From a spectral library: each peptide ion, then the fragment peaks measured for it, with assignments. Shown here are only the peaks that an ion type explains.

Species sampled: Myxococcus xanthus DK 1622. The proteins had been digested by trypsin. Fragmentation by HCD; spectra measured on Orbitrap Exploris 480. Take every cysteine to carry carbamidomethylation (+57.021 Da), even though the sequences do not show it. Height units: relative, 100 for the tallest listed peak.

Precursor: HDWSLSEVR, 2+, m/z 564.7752
253.093  95 <b2> | 257.162  3 <y2-NH3> | 274.188  33 <y2> | 302.116  1 <internal DW> | 389.147  1 <internal DWS>
403.230  2 <y3> | 421.163  7 <b3-H2O> | 439.172  10 <b3> | 473.236  2 <y4-NH3> | 490.263  9 <y4>
508.192  3 <b4-H2O> | 526.203  3 <b4> | 555.769  20 <prec-H2O 2+> | 603.349  9 <y5> | 611.293  2 <a5>
621.281  2 <b5-H2O> | 639.292  3 <b5> | 672.367  1 <y6-H2O> | 690.379  38 <y6> | 726.322  2 <b6>
827.364  1 <a7> | 837.354  5 <b7-H2O> | 855.363  7 <b7> | 858.449  2 <y7-H2O> | 859.435  3 <y7-NH3>
876.457  100 <y7> | 954.437  1 <b8> | 973.470  4 <y8-H2O> | 991.485  88 <y8>
Confidence: 99%

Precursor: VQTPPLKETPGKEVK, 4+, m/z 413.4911
283.178  5 <internal PGK> | 320.198  5 <y6-H2O 2+> | 329.200  18 <y6 2+> | 357.213  6 <y3-H2O> | 375.219  4 <y3>
379.723  8 <y7 2+> | 409.248  13 <y11 3+> | 426.239  4 <b4> | 441.594  73 <y12 3+> | 475.281  23 <y13 3+>
508.299  100 <y9 2+> | 511.290  8 <internal PGKEV> | 542.341  4 <y5-H2O> | 560.344  9 <y5> | 564.838  8 <y10 2+>
604.356  6 <y11-H2O 2+> | 613.362  73 <y11 2+> | 619.339  13 <b6-NH3> | 636.360  25 <b6> | 652.888  7 <y12-H2O 2+>
653.370  6 <y12-NH3 2+> | 657.393  34 <y6> | 661.889  68 <y12 2+> | 758.452  9 <y7> | 887.488  11 <y8>
1015.589  8 <y9>
Confidence: 99%

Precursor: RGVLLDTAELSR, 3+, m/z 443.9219
262.151  34 <y2> | 270.187  6 <b5 2+> | 285.204  8 <a3> | 313.198  21 <b3> | 358.209  4 <y3-NH3>
369.220  4 <b7-H2O 2+> | 375.235  58 <y3> | 378.225  3 <b7 2+> | 387.191  7 <y7-H2O 2+> | 398.288  18 <a4>
426.283  100 <b4> | 437.915  8 <prec-H2O 3+> | 486.267  10 <y4-H2O> | 504.277  97 <y4> | 511.372  14 <a5>
539.366  46 <b5> | 575.314  54 <y5> | 654.394  74 <b6> | 676.362  29 <y6> | 737.433  22 <b7-H2O>
755.443  17 <b7> | 773.383  21 <y7-H2O> | 774.359  72 <y7-NH3> | 791.388  28 <y7> | 826.483  8 <b8>
955.522  4 <b9>
Confidence: 99%